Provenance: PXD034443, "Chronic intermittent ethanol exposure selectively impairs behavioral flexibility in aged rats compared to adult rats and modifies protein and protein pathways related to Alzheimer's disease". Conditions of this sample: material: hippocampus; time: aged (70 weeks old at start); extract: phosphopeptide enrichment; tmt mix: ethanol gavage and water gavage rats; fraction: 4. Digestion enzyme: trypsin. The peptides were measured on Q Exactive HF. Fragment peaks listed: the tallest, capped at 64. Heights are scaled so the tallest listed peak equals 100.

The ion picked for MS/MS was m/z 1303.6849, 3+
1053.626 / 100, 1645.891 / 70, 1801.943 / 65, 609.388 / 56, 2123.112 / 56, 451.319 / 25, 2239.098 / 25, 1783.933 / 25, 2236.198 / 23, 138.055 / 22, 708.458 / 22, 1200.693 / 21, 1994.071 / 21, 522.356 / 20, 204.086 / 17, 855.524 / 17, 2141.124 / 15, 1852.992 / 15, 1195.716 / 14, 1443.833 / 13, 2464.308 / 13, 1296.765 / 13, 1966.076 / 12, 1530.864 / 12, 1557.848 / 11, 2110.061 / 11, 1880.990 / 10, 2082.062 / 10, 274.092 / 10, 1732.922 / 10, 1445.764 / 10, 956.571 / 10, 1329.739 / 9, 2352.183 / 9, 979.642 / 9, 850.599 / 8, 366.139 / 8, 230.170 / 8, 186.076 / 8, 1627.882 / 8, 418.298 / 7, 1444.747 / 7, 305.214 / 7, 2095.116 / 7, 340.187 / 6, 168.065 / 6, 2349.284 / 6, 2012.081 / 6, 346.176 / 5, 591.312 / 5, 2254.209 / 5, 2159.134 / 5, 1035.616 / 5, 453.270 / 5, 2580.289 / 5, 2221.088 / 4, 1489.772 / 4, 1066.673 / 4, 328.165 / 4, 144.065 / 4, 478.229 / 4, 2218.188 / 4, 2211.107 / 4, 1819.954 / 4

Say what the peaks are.
y7 = 1053.63, b9 = 1645.89, b11-H3PO4 = 1801.94, y3 = 609.39, y1 = 451.32, b14 = 2239.10, y4 = 708.46, y8 = 1200.69, y2 = 522.36, y5 = 855.52, b14-H3PO4 = 2141.12, b5 = 1195.72, b7 = 1443.83, b6 = 1296.77, b8 = 1530.86, y11 = 1557.85, b13 = 2110.06, a13 = 2082.06, b10 = 1732.92, y6 = 956.57, y9 = 1329.74, b15 = 2352.18, b3 = 979.64, b2 = 850.60, b9-H2O = 1627.88, b1 = 418.30, tag ion = 305.21, int PIE = 340.19, b13-H3PO4 = 2012.08, int FPT = 346.18, b15-H3PO4 = 2254.21, y7-H2O = 1035.62, int PIEI = 453.27, b17 = 2580.29, b14-H2O = 2221.09, b4 = 1066.67, int FPT-H2O = 328.17, a14 = 2211.11

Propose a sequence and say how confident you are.
(+304.21)-IK(+304.21)ESETFSDSS(+79.97)PIEIIDEFPTFVSAK(+304.21) (secure, 98%)

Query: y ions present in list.
y1, y2, y3, y4, y5, y6, y7, y8, y9 and y11.

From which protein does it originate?
Reticulon-4 (Rtn4, Q9JK11), residues 827 to 852.